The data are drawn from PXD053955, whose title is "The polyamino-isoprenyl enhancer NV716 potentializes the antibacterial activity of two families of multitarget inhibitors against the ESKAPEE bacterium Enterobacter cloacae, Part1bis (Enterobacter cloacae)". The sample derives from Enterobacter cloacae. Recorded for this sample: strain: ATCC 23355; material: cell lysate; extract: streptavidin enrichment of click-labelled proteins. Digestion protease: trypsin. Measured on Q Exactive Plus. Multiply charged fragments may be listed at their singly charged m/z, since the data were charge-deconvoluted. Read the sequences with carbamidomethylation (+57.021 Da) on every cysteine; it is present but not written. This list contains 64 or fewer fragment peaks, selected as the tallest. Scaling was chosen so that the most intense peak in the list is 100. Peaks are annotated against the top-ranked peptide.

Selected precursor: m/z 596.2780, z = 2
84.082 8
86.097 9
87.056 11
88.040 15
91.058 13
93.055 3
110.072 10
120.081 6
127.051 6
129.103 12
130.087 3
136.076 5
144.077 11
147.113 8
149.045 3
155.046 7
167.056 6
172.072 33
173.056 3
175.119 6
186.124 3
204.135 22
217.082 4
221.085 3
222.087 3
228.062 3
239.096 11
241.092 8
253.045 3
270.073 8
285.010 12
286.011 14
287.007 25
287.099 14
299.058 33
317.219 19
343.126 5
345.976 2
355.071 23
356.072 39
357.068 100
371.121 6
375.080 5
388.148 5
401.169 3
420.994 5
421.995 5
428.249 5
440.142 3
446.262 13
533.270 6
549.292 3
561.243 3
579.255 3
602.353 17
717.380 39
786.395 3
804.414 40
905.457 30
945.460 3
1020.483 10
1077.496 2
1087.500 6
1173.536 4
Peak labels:
84.08 → Imm-K-NH3
86.10 → Imm-L/I
87.06 → a1
88.04 → Imm-D
129.10 → y1-H2O
130.09 → y1-NH3
144.08 → a2
147.11 → y1
155.05 → b2-NH3
172.07 → b2
173.06 → internal-GD
186.12 → y2-H2O
204.14 → y2
217.08 → internal-DT
270.07 → b3-NH3
287.10 → b3
317.22 → y3
371.12 → b4-NH3
388.15 → b4
401.17 → internal-N(+0.98)GVE
428.25 → y4-H2O
446.26 → y4
602.35 → y6
717.38 → y7
786.40 → y8-H2O
804.41 → y8
905.46 → y9
1020.48 → y10
Best candidate: NGDTSN(+0.98)GVELGK (very high)
PTMs: deamidation on N6
Molecular formula: C47H78N14O22
Calculated mass: 1190.5415 Da
Error: -0.1 ppm
Explained intensity: 48%
Bond coverage: 9 of 11
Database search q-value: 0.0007
From protein: ATP-dependent Clp protease ATP-binding subunit ClpX (clpX, A0A7H8UL20)
Position in protein: 101-112
Observed mass: 1190.541 Da